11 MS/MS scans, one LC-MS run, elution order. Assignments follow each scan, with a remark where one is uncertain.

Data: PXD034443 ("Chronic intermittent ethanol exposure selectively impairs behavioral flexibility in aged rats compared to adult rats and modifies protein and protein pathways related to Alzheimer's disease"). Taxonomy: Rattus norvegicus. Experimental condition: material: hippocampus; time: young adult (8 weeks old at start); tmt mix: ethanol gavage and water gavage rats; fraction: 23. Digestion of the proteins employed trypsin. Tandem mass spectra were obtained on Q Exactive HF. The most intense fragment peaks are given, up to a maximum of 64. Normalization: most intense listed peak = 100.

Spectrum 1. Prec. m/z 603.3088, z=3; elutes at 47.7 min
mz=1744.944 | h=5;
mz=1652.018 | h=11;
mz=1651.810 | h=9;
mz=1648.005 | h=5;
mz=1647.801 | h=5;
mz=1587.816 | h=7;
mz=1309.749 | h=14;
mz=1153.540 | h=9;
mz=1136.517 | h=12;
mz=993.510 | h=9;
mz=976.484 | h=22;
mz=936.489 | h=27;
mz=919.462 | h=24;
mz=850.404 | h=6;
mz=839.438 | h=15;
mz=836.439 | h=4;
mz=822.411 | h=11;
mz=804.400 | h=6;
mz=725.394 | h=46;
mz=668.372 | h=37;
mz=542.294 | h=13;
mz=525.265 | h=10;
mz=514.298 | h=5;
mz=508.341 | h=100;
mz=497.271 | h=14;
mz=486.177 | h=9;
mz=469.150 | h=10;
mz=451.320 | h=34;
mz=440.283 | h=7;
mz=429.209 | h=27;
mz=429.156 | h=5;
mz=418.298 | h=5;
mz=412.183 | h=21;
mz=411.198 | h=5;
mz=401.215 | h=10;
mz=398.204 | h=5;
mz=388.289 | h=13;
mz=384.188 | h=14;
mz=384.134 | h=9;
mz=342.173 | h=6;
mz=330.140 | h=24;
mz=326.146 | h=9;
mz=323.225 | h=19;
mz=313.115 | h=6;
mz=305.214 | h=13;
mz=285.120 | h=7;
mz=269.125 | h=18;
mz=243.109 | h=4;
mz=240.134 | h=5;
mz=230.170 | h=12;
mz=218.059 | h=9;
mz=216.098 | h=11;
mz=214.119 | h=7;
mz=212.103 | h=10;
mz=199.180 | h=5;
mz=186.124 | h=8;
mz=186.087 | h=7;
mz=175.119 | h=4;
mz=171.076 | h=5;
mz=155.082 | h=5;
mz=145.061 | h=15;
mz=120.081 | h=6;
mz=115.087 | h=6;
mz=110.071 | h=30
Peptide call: SGANVLIC[+57.0215]GPNGC[+57.0215]GK[+304.2071]
Confidence in the match: near certain, 99%
Close rivals: nothing close
Calculated monoisotopic mass: 1806.9041 Da
Precursor mass error: +0.2 ppm
Organism: Rattus norvegicus
Identified fragments: 508.341 y2, 725.394 y4, 668.372 y3, 451.320 y1, 936.489 y6, 429.209 b5, 919.462 y6-17, 330.140 b4, 976.484 y7-17, 412.183 b5-17, 269.125 int GPN, 839.438 y5, 145.061 b2, 305.214 cleaved tag, 542.294 b6, 1136.517 y8-17, 216.098 b3, 822.411 y5-17, 525.265 b6-17, 401.215 a5, 212.103 int PN, 486.177 int PNGC[+57.0215]G, 326.146 int GPNG, 1153.540 y8, 993.510 y7, 218.059 int C[+57.0215]G, 186.124 int NV-28, 186.087 int AN, 214.119 int NV, 313.115 b4-17, 429.156 int C[+57.0215]GPN, 155.082 int GP, 411.198 b5-18, 514.298 a6, 243.109 int GAN

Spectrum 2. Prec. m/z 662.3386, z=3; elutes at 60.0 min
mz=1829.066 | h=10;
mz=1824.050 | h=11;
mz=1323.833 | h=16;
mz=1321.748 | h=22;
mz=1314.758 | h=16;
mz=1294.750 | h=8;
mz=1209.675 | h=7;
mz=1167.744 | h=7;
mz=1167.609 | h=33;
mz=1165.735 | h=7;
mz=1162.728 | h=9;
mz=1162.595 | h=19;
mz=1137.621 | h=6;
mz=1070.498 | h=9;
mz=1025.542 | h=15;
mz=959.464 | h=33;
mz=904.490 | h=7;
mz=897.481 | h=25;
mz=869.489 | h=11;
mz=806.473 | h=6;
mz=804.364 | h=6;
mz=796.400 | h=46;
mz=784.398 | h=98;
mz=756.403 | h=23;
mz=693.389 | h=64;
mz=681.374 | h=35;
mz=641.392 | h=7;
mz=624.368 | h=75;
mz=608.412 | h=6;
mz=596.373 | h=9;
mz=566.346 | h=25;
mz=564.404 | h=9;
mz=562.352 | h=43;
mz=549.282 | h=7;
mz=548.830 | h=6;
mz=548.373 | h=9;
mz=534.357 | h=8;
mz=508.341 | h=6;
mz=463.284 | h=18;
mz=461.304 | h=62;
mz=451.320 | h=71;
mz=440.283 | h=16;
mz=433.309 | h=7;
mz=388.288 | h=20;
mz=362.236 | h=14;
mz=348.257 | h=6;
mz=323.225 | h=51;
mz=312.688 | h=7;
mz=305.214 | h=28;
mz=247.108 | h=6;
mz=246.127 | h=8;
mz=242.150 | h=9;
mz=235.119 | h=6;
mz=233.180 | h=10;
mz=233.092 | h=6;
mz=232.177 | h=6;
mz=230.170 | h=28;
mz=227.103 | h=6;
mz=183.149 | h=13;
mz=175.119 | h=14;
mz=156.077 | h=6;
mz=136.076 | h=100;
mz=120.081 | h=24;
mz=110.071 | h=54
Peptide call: [+304.2071]-GVYC[+57.0215]LQYDDDK[+304.2071] picked at isotope +1
Confidence in the match: near certain, 99%
Close rivals: nothing close
Calculated monoisotopic mass: 1982.9905 Da
Organism: Rattus norvegicus
Identified fragments: 136.076 immonium Y, 784.398 b4, 624.368 b3, 451.320 y1, 461.304 b2, 796.400 y4, 681.374 y3, 959.464 y5, 305.214 cleaved tag, 566.346 y2, 897.481 b5, 756.403 a4, 1025.542 b6, 362.236 b1, 869.489 a5, 1070.498 y6-17, 242.150 int LQ, 596.373 a3, 433.309 a2

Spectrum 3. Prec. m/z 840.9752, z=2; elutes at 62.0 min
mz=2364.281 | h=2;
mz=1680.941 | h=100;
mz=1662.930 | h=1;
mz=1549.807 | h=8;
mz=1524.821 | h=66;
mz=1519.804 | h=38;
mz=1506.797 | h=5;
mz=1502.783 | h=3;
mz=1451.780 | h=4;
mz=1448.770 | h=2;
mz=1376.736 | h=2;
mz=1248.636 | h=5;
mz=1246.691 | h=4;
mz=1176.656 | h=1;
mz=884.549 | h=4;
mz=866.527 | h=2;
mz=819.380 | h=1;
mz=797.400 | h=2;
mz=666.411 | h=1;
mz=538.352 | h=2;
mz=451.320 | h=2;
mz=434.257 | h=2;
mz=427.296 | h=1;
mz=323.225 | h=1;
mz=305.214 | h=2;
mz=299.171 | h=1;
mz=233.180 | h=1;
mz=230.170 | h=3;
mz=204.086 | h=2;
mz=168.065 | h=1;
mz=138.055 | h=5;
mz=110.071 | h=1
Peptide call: [+304.2071]-EAYEAGLIGK[+304.2071] with a sodium ion in place of a proton (+21.982 Da) (unlocalised)
Confidence in the match: toss-up, 40%
Close rivals: none of these (toss-up, 60%)
Identified fragments: 1680.941 prec, 451.320 y1, 434.257 b1, 305.214 cleaved tag, 1176.656 y8, 819.380 b4

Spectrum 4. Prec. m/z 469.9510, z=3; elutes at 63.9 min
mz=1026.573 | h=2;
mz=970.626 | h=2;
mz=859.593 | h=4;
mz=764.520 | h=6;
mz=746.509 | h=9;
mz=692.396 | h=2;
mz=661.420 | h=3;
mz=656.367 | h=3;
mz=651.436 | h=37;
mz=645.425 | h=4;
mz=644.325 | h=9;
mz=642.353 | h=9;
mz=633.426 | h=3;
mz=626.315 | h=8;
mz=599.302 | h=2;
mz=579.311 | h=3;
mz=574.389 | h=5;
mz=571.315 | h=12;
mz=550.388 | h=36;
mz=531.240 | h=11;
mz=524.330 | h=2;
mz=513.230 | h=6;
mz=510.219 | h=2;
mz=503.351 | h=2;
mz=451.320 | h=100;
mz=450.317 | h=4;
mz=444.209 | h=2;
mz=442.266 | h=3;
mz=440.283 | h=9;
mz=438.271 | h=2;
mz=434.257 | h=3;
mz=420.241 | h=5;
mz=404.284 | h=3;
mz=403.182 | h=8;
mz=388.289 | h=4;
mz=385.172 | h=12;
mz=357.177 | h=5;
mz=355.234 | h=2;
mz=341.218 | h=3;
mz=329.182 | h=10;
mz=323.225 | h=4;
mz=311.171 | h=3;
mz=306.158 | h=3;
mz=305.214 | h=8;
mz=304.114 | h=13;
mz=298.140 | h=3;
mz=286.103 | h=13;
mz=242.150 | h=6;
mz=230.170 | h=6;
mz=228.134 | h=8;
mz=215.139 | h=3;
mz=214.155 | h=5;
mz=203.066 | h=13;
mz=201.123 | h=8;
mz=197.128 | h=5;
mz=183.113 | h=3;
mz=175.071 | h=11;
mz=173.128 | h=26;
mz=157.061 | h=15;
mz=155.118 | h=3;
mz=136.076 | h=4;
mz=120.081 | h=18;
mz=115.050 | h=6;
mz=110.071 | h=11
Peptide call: SDTVQLLTVK[+304.2071]
Confidence in the match: near certain, 99%
Close rivals: nothing close
Calculated monoisotopic mass: 1406.8305 Da
Precursor mass error: +0.5 ppm
Organism: Rattus norvegicus
Identified fragments: 451.320 y1, 651.436 y3, 550.388 y2, 173.128 int TV-28, 286.103 b3-18, 304.114 b3, 203.066 b2, 385.172 b4-18, 175.071 a2, 531.240 b5, 329.182 int TVQ, 746.509 y4-18, 644.325 b6, 403.182 b4, 305.214 cleaved tag, 228.134 int VQ, 626.315 b6-18, 201.123 int TV, 513.230 b5-18, 242.150 int QL, 764.520 y4, 197.128 int LT-18, 214.155 int QL-28, 859.593 y5-18, 215.139 int LT, 183.113 int TV-18, 341.218 int VQL, 442.266 int TVQL, 311.171 int TVQ-18, 633.426 y3-18, 444.209 int DTVQ, 355.234 int QLL

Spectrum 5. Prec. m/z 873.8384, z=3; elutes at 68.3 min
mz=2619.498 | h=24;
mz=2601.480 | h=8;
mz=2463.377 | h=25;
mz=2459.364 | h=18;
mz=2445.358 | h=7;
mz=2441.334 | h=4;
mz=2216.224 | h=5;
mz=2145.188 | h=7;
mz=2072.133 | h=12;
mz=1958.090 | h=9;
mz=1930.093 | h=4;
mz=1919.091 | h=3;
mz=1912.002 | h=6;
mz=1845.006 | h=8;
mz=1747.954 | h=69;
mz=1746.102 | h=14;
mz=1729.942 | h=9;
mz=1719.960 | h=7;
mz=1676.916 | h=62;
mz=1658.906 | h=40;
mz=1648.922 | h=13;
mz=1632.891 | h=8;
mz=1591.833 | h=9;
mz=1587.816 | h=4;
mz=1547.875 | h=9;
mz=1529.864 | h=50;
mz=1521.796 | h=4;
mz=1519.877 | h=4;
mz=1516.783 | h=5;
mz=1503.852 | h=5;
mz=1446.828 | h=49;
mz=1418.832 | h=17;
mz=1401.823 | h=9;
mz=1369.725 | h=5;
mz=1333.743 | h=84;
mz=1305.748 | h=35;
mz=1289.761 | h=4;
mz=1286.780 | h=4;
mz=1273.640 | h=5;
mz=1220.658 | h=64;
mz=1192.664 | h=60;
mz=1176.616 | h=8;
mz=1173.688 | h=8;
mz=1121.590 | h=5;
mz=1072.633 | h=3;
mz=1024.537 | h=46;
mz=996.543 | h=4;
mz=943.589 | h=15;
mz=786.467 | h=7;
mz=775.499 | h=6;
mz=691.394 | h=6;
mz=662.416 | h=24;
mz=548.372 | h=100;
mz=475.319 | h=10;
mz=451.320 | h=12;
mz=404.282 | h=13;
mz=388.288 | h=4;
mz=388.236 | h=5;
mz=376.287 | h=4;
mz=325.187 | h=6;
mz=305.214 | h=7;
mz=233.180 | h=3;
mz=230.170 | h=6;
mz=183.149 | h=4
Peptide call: [+304.2071]-VAPEEH[+57.0215]PVLLTEAPLNPK[+304.2071]
Confidence in the match: likely, 70%
Close rivals: none of these (long shot, 30%)
Identified fragments: 548.372 y2, 1333.743 b9, 1747.954 b13, 1220.658 b8, 1676.916 b12, 1192.664 a8, 1529.864 b11-18, 1446.828 b10, 1024.537 b6, 1658.906 b12-18, 1305.748 a9, 662.416 y3, 2619.498 prec, 1418.832 a10, 943.589 y6, 1648.922 a12, 404.282 b1, 2072.133 b16, 451.320 y1, 475.319 b2, 1729.942 b13-18, 1547.875 b11, 1958.090 b15, 1173.688 y8, 1845.006 b14, 305.214 cleaved tag, 1719.960 a13, 2145.188 y16, 325.187 int PLN, 775.499 y4, 1121.590 b7, 2216.224 y17, 1519.877 a11, 996.543 a6, 376.287 a1, 1930.093 a15, 1072.633 y7, 1919.091 y14

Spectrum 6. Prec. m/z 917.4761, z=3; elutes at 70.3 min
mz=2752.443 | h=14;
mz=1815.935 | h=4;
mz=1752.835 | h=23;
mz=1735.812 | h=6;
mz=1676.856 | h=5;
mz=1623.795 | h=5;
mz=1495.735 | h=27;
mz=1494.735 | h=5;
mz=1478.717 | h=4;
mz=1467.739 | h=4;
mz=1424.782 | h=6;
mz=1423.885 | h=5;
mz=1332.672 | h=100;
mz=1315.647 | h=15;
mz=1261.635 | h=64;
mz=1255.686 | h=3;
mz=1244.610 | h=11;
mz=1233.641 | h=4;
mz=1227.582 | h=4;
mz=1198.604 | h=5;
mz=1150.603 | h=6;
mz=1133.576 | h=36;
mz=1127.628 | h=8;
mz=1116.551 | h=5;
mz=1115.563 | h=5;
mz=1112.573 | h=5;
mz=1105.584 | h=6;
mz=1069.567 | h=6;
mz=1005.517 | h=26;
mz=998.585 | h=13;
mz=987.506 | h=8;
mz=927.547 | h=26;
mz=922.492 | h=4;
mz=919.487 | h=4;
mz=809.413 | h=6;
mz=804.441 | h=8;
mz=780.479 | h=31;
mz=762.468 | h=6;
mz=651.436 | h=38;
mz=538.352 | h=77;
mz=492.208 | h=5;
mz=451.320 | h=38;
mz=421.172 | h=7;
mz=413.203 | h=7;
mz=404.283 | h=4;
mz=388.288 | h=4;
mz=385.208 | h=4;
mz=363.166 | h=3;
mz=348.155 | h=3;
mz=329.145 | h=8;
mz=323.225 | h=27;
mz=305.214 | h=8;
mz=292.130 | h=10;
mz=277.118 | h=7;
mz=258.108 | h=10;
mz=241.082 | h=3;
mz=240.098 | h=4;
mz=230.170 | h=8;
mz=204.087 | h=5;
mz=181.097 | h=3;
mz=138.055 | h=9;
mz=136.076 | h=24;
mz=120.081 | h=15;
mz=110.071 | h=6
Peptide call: [+304.2071]-Q[-17.0265]TTVSNSQQAYQEAFEISK[+304.2071]
Confidence in the match: toss-up, 45%
Close rivals: [+304.2071]-QTTVSN[-17.0265]SQQAYQEAFEISK[+304.2071] (long shot, 25%); none of these (long shot, 30%)
The doubt is over which residue is modified.
Identified fragments (top candidate): 1332.672 b10, 538.352 y2, 1261.635 b9, 651.436 y3, 451.320 y1, 1133.576 b8, 780.479 y4, 1495.735 b11, 1005.517 b7, 927.547 y5, 136.076 immonium Y, 1752.835 b13, 120.081 immonium F, 1315.647 b10-17, 998.585 y6, 1244.610 b9-17, 292.130 int YQ, 258.108 int QE, 305.214 cleaved tag, 329.145 int QEA, 804.441 b5, 987.506 b7-18, 1127.628 y7, 421.172 int YQE, 277.118 int FE, 1105.584 a8, 1735.812 b13-17, 762.468 y4-18, 1115.563 b8-18, 492.208 int AYQE, 1623.795 b12, 1116.551 b8-17, 1233.641 a9, 1467.739 a11, 1478.717 b11-17, 240.098 int QE-18, 348.155 int EAF, 1255.686 y8, 363.166 int QAY

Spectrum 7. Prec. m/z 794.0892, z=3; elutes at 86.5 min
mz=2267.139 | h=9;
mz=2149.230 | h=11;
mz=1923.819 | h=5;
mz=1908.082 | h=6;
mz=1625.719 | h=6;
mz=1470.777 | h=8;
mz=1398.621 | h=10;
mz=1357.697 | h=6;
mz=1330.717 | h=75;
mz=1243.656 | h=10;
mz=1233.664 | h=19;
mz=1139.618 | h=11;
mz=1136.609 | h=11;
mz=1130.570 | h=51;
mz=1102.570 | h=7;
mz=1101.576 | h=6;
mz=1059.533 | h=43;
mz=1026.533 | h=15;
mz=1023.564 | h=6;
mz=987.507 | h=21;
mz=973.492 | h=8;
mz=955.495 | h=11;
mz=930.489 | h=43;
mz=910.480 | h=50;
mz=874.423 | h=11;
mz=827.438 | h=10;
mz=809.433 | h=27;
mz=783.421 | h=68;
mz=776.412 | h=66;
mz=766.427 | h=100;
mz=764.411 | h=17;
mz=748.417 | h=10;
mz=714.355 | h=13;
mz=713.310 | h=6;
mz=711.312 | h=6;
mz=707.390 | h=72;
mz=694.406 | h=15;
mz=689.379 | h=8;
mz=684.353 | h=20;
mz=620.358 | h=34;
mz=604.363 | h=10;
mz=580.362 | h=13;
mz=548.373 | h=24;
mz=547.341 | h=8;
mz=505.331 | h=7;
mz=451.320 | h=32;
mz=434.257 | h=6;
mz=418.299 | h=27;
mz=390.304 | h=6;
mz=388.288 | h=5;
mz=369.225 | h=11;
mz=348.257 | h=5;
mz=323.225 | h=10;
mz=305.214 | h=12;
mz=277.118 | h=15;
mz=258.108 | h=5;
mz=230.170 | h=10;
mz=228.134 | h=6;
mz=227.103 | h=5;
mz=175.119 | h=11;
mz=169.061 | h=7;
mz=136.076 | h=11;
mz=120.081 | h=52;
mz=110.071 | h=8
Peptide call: [+304.2071]-YSEVFEAINITN[+0.9840]NEK[+304.2071]
Confidence in the match: near certain, 98%
Close rivals: nothing close
Calculated monoisotopic mass: 2379.2455 Da
Precursor mass error: +0.1 ppm
Identified fragments: 783.421 b4, 120.081 immonium F, 1130.570 b7, 910.480 y5, 930.489 b5, 1059.533 b6, 451.320 y1, 809.433 y4, 684.353 b3, 1233.664 y8-17, 694.406 y3, 580.362 y2, 305.214 cleaved tag, 136.076 immonium Y, 1243.656 b8, 1470.777 b10, 1102.570 a7, 1023.564 y6, 1357.697 b9

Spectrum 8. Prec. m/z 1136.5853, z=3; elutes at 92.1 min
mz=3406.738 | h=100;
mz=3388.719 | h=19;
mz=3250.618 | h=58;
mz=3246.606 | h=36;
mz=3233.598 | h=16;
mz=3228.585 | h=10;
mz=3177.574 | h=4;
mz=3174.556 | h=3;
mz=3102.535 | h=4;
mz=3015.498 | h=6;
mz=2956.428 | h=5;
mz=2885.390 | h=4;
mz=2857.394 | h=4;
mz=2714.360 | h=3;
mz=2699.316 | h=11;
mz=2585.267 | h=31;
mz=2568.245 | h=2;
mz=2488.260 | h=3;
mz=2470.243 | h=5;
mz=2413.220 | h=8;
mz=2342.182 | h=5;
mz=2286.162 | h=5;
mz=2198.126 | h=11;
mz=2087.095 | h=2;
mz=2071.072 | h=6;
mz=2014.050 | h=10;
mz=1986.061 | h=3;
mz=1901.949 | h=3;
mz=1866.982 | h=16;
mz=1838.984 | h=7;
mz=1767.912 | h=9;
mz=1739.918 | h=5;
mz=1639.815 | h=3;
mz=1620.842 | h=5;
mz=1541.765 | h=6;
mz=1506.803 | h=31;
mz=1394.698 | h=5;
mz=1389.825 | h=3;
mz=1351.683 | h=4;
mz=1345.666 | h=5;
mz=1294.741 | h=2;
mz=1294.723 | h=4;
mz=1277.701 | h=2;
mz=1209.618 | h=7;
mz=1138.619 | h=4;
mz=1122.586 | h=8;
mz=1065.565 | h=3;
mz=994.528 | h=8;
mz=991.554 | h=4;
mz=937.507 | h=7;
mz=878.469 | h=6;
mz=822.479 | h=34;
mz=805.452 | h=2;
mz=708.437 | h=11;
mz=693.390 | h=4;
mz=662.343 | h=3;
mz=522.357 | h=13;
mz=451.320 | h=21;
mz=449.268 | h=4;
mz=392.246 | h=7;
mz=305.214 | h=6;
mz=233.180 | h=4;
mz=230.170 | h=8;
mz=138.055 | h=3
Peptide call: [+304.2071]-SGPFGQIFRPDNFVFGQSGAGN[+0.9840]NWAK[+304.2071]
Confidence in the match: near certain, 99%
Close rivals: nothing close
Calculated monoisotopic mass: 3406.7344 Da
Precursor mass error: -0.1 ppm
Identified fragments: 822.479 y4, 1506.803 b11, 451.320 y1, 1866.982 b14, 522.357 y2, 708.437 y3, 2014.050 b15, 1767.912 b13, 1122.586 y8, 994.528 y6, 937.507 y5, 392.246 b1, 1209.618 y9, 1838.984 a14, 878.469 b6, 2071.072 b16, 305.214 cleaved tag, 1541.765 y12, 2286.162 b18, 1394.698 y11, 1739.918 a13, 1620.842 b12, 1294.723 b9, 449.268 b2, 693.390 b4, 1138.619 b8, 991.554 b7, 1986.061 a15, 1065.565 y7, 1901.949 y15, 805.452 y4-17, 1277.701 b9-17, 2568.245 b22-18

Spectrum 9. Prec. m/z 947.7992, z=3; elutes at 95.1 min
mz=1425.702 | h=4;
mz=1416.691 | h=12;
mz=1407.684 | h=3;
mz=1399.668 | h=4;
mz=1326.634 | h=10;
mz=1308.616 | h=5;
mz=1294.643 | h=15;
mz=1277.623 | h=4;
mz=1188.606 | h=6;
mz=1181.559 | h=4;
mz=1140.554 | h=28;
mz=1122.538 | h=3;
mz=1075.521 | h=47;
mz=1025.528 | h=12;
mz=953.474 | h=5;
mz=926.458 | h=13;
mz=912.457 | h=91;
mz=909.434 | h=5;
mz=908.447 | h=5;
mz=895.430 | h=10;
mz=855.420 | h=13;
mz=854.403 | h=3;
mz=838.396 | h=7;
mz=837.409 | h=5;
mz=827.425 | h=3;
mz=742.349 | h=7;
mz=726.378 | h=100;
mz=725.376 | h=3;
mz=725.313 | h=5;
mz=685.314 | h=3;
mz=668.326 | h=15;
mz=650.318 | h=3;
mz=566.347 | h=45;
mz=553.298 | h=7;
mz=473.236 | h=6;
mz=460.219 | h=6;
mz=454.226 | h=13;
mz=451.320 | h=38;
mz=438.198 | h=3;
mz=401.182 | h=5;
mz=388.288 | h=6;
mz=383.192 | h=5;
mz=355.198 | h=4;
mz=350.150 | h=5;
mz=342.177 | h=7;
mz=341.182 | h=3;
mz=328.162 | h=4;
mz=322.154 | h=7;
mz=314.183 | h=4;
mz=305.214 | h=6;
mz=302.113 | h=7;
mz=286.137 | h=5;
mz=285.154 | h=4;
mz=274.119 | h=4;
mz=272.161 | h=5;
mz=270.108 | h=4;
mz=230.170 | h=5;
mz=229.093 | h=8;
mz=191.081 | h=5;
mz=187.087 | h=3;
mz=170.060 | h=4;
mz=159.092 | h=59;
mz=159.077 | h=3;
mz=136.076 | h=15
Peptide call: TGLSNPDGLAVDWVGGNLYWC[+57.0215]DK[+304.2071]
Confidence in the match: near certain, 99%
Close rivals: nothing close
Calculated monoisotopic mass: 2840.3764 Da
Precursor mass error: -0.2 ppm
Organism: Rattus norvegicus
Identified fragments: 726.378 y3, 912.457 y4, 159.092 immonium W, 1075.521 y5, 566.347 y2, 451.320 y1, 1140.554 b12, 136.076 immonium Y, 926.458 b10, 855.420 b9, 1416.691 y9, 1025.528 b11, 1326.634 b13, 895.430 y4-17, 229.093 int GGN, 342.177 int GGNL, 302.113 int DW, 322.154 int YW-28, 838.396 b9-17, 553.298 int PDGLAV, 473.236 b5, 1188.606 y6, 305.214 cleaved tag, 909.434 b10-17, 837.409 b9-18, 272.161 b3, 350.150 int YW, 401.182 int VDW, 1308.616 b13-18, 908.447 b10-18, 725.313 b8-17, 383.192 int PDGL, 274.119 int DW-28, 1399.668 y9-17, 1425.702 b14, 328.162 int VGGN, 270.108 int PDG, 285.154 int GNL, 1122.538 b12-18, 827.425 a9, 1407.684 b14-18, 159.077 b2, 341.182 b4-18, 685.314 b7

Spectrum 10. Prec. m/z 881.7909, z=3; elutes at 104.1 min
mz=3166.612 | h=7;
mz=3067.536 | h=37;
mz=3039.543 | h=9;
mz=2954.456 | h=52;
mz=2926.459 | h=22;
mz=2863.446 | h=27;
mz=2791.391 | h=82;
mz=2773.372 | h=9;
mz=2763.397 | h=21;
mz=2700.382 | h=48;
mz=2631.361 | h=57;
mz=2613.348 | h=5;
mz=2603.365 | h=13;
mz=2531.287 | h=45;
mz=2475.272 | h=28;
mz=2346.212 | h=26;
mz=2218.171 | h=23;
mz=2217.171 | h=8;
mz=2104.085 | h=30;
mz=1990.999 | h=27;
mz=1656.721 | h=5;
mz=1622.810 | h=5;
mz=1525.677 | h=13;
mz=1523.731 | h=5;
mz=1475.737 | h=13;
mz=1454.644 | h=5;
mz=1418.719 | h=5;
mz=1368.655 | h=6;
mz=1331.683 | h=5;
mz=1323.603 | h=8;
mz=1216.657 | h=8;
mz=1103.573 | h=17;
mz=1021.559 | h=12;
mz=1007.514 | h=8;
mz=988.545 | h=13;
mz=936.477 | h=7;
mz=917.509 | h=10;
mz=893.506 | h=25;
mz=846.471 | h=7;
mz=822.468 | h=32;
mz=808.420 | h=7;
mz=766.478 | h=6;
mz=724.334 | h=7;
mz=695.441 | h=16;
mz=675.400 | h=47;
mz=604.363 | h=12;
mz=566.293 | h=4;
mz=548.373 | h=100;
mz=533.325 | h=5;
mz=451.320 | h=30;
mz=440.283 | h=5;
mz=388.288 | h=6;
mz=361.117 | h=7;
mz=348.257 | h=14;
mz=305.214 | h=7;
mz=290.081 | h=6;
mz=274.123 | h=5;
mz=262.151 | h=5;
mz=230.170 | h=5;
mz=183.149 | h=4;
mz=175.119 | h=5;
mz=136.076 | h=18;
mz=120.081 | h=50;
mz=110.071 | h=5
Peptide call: [+304.2071]-EVAAFAQFGSDLDAATQQ[+0.9840]LLSR
Confidence in the match: toss-up, 50%
Close rivals: [+304.2071]-EVAAFAQFGSDLDAATQ[+0.9840]QLLSR (toss-up, 45%)
The doubt is over which residue is modified.
Identified fragments (top candidate): 120.081 immonium F, 675.400 b4, 822.468 b5, 893.506 b6, 1103.573 y10, 988.545 y9, 1475.737 y14, 604.363 b3, 1021.559 b7, 917.509 y8, 1216.657 y11, 846.471 y7, 305.214 cleaved tag, 262.151 y2, 175.119 y1, 1331.683 y12, 1622.810 y15, 533.325 b2, 1418.719 y13

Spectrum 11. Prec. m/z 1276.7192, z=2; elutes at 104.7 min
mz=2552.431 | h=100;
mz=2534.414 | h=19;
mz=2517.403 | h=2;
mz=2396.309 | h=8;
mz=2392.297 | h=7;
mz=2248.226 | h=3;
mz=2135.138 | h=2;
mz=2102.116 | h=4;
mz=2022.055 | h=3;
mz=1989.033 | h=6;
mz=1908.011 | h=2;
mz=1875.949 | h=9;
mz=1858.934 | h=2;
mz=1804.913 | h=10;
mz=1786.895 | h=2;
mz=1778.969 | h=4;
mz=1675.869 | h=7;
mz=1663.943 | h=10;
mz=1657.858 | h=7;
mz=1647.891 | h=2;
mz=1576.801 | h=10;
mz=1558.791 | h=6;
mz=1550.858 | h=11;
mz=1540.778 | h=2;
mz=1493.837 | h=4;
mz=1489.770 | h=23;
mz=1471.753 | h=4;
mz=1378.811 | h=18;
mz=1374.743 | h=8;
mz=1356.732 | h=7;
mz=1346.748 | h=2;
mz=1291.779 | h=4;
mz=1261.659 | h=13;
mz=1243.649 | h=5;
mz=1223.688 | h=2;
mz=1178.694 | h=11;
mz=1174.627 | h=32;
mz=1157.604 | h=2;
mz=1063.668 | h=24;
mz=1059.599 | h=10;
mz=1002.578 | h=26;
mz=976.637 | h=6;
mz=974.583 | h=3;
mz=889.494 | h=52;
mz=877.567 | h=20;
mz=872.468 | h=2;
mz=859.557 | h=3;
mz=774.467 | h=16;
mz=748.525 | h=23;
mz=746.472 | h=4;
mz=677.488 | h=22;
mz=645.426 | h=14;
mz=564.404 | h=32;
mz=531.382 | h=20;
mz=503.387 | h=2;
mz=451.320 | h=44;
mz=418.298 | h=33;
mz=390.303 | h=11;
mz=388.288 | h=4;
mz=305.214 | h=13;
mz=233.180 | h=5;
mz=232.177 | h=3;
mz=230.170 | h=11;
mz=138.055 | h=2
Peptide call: [+304.2071]-LLNEDLGDSLDSVEALLK[+304.2071]
Confidence in the match: near certain, 99%
Close rivals: nothing close
Calculated monoisotopic mass: 2551.4242 Da
Precursor mass error: -0.1 ppm
Identified fragments: 2552.431 prec, 889.494 b5, 451.320 y1, 418.298 b1, 564.404 y2, 1174.627 b8, 1002.578 b6, 1063.668 y7, 748.525 y4, 1489.770 b11, 677.488 y3, 877.567 y5, 531.382 b2, 1378.811 y10, 774.467 b4, 645.426 b3, 1261.659 b9, 305.214 cleaved tag, 1550.858 y12, 1178.694 y8, 390.303 a1, 1804.913 b14, 1576.801 b12, 1663.943 y13, 1059.599 b7, 1875.949 b15, 1374.743 b10, 1657.858 b13-18, 1675.869 b13, 1356.732 b10-18, 1558.791 b12-18, 1989.033 b16, 976.637 y6, 1243.649 b9-18, 1291.779 y9, 1778.969 y14, 1471.753 b11-18, 746.472 a4, 2102.116 b17, 1493.837 y11, 974.583 a6, 2022.055 y16, 859.557 y5-18, 2135.138 y17, 1786.895 b14-18, 1346.748 a10, 503.387 a2, 1157.604 b8-17, 872.468 b5-17, 1908.011 y15, 1858.934 b15-17